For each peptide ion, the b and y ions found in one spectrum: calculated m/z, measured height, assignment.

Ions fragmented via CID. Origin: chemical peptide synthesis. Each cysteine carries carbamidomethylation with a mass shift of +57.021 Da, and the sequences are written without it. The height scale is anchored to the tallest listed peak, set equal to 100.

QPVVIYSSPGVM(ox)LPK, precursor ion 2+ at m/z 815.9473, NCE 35
379.217 → 23 <y(7)^2>
504.285 → 7 <y(4)>
537.340 → 7 <b(5)>
604.323 → 3 <y(11)^2>
700.403 → 7 <b(6)>
751.918 → 10 <y(14)^2>
757.428 → 53 <y(7)>
787.435 → 10 <b(7)>
844.460 → 37 <y(8)>
874.467 → 7 <b(8)>
931.492 → 53 <y(9)>
1094.555 → 100 <y(10)>
1207.639 → 30 <y(11)>
1306.708 → 7 <y(12)>

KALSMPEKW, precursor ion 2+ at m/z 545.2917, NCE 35
200.139 → 6 <b(2)>
205.097 → 24 <y(1)>
313.223 → 12 <b(3)>
333.192 → 24 <y(2)>
400.255 → 9 <b(4)>
443.247 → 12 <b(8)^2>
462.235 → 6 <y(3)>
531.296 → 70 <b(5)>
559.287 → 52 <y(4)>
628.349 → 6 <b(6)>
690.328 → 19 <y(5)>
757.391 → 100 <b(7)>
777.360 → 34 <y(6)>
885.486 → 97 <b(8)>
890.444 → 48 <y(7)>
961.481 → 63 <y(8)>

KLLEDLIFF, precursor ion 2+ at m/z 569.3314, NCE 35
166.086 → 9 <y(1)>
313.155 → 71 <y(2)>
355.270 → 3 <b(3)>
413.258 → 2 <b(7)^2>
426.239 → 5 <y(3)>
484.313 → 5 <b(4)>
486.792 → 16 <b(8)^2>
539.323 → 3 <y(4)>
599.340 → 3 <b(5)>
654.350 → 2 <y(5)>
712.424 → 8 <b(6)>
783.392 → 3 <y(6)>
825.508 → 100 <b(7)>
896.476 → 1 <y(7)>
972.576 → 60 <b(8)>

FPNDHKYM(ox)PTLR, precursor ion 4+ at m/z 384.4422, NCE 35
243.655 → 1 <y(4)^2>
288.203 → 4 <y(2)>
306.132 → 2 <b(5)^2>
350.488 → 1 <b(8)^3>
354.524 → 6 <y(8)^3>
370.180 → 2 <b(6)^2>
416.522 → 3 <b(10)^3>
430.880 → 5 <y(10)^3>
451.711 → 5 <b(7)^2>
454.217 → 2 <b(11)^3>
462.752 → 6 <y(7)^2>
463.231 → 100 <y(11)^3>
474.198 → 7 <b(4)>
486.303 → 5 <y(4)>
525.229 → 1 <b(8)^2>
531.282 → 2 <y(8)^2>

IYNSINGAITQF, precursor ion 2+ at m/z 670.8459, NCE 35
277.155 → 16 <b(2)>
294.145 → 29 <y(2)>
391.198 → 9 <b(3)>
395.193 → 82 <y(3)>
478.230 → 12 <b(4)>
508.277 → 48 <y(4)>
579.314 → 93 <y(5)>
591.314 → 52 <b(5)>
636.335 → 41 <y(6)>
705.357 → 27 <b(6)>
750.378 → 79 <y(7)>
762.378 → 11 <b(7)>
833.415 → 41 <b(8)>
863.462 → 9 <y(8)>
946.499 → 100 <b(9)>
950.494 → 12 <y(9)>
1047.547 → 46 <b(10)>
1064.537 → 2 <y(10)>
1175.605 → 32 <b(11)>

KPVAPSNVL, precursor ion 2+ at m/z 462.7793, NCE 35
132.102 → 1 <y(1)>
226.155 → 1 <b(2)>
231.170 → 3 <y(2)>
325.223 → 7 <b(3)>
347.698 → 5 <b(7)^2>
396.261 → 17 <b(4)>
397.232 → 100 <b(8)^2>
529.298 → 12 <y(5)>
600.335 → 6 <y(6)>
694.388 → 21 <b(7)>
793.457 → 30 <b(8)>

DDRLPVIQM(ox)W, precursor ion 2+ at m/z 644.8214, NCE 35
205.097 → 14 <y(1)>
352.133 → 48 <y(2)>
387.162 → 11 <b(3)>
405.229 → 1 <b(7)^2>
469.259 → 2 <b(8)^2>
480.191 → 63 <y(3)>
500.246 → 52 <b(4)>
529.794 → 8 <y(8)^2>
542.776 → 54 <b(9)^2>
587.308 → 5 <y(9)^2>
593.275 → 55 <y(4)>
597.299 → 7 <b(5)>
692.344 → 1 <y(5)>
696.367 → 54 <b(6)>
789.396 → 45 <y(6)>
809.452 → 100 <b(7)>
902.480 → 9 <y(7)>
937.510 → 53 <b(8)>
1084.546 → 41 <b(9)>